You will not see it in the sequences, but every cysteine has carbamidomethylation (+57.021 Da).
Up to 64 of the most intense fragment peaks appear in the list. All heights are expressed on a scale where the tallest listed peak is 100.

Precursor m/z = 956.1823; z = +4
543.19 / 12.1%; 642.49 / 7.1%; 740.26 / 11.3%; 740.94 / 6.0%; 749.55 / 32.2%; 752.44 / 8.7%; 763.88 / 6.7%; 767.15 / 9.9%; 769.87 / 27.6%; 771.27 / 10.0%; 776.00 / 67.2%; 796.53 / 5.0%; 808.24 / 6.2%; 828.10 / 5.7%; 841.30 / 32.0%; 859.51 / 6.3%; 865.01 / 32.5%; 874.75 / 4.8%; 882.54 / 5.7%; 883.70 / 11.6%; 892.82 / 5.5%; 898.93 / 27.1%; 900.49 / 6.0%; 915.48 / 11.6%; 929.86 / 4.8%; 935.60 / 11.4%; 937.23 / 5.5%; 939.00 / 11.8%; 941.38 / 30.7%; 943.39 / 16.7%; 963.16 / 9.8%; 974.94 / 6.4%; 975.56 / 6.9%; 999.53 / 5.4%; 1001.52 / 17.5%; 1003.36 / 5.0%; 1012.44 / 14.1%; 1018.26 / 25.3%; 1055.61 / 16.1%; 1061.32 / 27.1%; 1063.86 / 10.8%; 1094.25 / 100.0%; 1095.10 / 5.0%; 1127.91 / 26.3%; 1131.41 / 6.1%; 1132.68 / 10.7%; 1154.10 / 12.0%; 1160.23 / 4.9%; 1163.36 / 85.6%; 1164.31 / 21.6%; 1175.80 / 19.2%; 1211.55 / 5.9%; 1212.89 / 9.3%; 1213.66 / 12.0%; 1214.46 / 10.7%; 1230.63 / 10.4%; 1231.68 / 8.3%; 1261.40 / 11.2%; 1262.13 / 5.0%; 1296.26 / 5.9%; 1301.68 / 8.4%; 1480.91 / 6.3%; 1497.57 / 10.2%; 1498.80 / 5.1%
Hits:
#1 GHDDDSSSK(+8)EEPAK(+8)EEAPAEQAPVATQTEEVDENR(+10) (90%)
Modifications: a heavy SILAC label on K9, a heavy SILAC label on K14 and a heavy SILAC label on R35
Elemental formula: C135[13C]18H239N37[15N]8O68
Precursor mass error: +0.2 ppm
Share of listed intensity explained: 50%
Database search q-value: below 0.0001
From protein: Dihydrolipoyllysine-residue acetyltransferase component of pyruvate dehydrogenase complex (pdhC, Q59821)
Protein positions: 88-122
Organism: Staphylococcus aureus
Order not shown by the fragments: G1-K9, E10-E20, Q21-A22, T26-Q27, E30-V31, D32-R35
What each peak is:
b31+++: 1094.25
b22++: 1163.36
b22+++: 776.00
b25+++: 865.01
y13++: 749.55
b24+++: 841.30
b27+++: 941.38
y8: 1001.52
y4: 543.19
b24++: 1261.40
b20++: 1063.86
y10: 1230.63
y13: 1497.57
y6: 771.27
y11: 1301.68
y10 M+1: 1231.68
y7: 900.49
b23++: 1211.55
b9: 937.23

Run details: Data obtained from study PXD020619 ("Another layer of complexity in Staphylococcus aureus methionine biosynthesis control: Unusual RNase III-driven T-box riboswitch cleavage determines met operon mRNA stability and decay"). Species: Staphylococcus aureus subsp. aureus str. Newman. The enzyme used for digestion was trypsin. Ion dissociation was performed by CID. The fragment scans are low resolution (about ±0.5 m/z).